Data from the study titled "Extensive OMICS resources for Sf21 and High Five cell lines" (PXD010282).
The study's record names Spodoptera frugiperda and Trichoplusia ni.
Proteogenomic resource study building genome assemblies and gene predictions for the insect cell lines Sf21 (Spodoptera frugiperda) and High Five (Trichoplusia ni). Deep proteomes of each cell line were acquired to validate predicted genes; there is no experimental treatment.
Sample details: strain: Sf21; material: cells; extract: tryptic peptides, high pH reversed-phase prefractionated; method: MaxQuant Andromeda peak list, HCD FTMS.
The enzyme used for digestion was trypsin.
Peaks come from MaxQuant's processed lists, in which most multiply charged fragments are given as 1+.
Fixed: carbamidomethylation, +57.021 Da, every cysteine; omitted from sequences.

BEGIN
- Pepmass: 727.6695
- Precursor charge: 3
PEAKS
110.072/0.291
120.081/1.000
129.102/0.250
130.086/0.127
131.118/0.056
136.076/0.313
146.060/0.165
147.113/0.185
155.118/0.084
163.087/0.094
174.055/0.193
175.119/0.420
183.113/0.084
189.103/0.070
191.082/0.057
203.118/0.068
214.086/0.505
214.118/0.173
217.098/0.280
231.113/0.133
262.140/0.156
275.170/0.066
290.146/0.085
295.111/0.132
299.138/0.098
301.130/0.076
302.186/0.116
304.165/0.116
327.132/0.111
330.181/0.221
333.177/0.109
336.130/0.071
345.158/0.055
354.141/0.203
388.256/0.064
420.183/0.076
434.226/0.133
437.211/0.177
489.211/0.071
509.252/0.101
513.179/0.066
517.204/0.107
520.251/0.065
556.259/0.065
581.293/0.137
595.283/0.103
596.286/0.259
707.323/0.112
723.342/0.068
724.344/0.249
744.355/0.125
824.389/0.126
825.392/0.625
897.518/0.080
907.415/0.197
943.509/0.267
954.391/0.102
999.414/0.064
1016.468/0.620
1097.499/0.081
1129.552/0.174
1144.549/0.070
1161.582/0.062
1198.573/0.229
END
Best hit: DTHYKPDNLW(kyn)YYFTADK
P(correct): 0.90
Other contenders: none
Modifications: oxidation to kynurenine on W10
Chemical formula: C102H137N23O31
Calculated mass: 2179.9851 Da
Matched intensity: 39%
Bonds covered: 10 of 16
Protein match: Caspase-1 (P89116)
Taxon: Spodoptera frugiperda
Precursor neutral mass: 2179.987 Da
Order not fixed by the main ion series: D1-H3, K5-L9
Interpreted peaks:
110.072,imm. H
120.081,imm. F
129.102,y(1)-18
130.086,y(1)-17
136.076,imm. Y
147.113,y(1)
262.140,y(2)
327.132,int(PDN)
333.177,y(3)
336.130,b(3)-18
354.141,b(3)
420.183,b(7)-18^2+
434.226,y(4)
489.211,a(4)
517.204,b(4)
581.293,y(5)
724.344,b(6)-18
744.355,y(6)
824.389,y(13)-17^2+
907.415,y(7)
954.391,b(8)-17
1097.499,y(8)